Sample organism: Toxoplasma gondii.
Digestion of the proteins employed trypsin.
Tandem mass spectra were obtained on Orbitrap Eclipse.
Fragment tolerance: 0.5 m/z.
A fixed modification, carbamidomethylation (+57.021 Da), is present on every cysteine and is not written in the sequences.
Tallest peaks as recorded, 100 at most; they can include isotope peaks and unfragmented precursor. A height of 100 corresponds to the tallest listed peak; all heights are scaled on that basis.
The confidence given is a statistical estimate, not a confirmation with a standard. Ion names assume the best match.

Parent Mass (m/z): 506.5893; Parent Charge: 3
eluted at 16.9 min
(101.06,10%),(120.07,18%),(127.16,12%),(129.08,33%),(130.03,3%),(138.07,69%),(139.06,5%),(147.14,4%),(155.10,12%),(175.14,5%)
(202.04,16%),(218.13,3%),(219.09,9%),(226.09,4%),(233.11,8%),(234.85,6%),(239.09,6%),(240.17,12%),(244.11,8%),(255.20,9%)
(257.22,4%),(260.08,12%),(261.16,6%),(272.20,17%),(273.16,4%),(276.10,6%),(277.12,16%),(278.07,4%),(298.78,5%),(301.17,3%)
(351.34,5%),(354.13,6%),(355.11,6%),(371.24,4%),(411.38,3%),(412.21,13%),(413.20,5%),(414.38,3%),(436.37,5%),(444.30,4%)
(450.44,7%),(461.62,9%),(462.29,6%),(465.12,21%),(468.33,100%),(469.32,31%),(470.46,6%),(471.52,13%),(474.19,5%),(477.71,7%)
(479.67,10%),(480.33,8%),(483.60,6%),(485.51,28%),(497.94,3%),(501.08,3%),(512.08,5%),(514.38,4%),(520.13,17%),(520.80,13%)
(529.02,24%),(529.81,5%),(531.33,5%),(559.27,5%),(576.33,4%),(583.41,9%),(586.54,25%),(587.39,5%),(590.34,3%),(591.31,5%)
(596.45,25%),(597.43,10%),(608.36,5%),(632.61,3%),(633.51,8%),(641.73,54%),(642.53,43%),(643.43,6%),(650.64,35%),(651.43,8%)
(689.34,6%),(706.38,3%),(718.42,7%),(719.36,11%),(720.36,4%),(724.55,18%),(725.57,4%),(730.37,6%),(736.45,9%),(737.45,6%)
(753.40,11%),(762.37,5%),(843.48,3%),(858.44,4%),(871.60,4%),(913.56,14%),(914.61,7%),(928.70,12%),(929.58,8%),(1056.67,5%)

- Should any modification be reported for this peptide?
  Yes, the peptide bears oxidation on M2.

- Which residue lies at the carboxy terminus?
  Arginine, R.

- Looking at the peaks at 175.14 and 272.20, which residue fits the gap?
  The interval measures 97.06 and matches proline (P), residue mass 97.05.

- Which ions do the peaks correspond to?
  120.07 [imm(F)]; 175.14 [y1]; 219.09 [b2]; 255.20 [y2-NH3]; 272.20 [y2]; 371.24 [y3]; 436.37 [y7++]; 461.62 [b8++]; 462.29 [b4]; 465.12 [y8++]; 468.33 [y4]; 469.32 [y4 isotope]; 529.02 [y9++]; 586.54 [y10++]; 590.34 [b5]; 596.45 [y5]; 597.43 [y5 isotope]; 650.64 [y11++]; 724.55 [y6]; 725.57 [y6 isotope]; 871.60 [y7]; 928.70 [y8]; 929.58 [y8 isotope]; 1056.67 [y9]

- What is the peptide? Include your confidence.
  1) AM[+15.9949]QDQGFQKPVPR: 0.99

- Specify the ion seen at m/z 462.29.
  m/z: 462.29 | Ion: b4 | Description: the first 4 residues (AMQD), charge 1+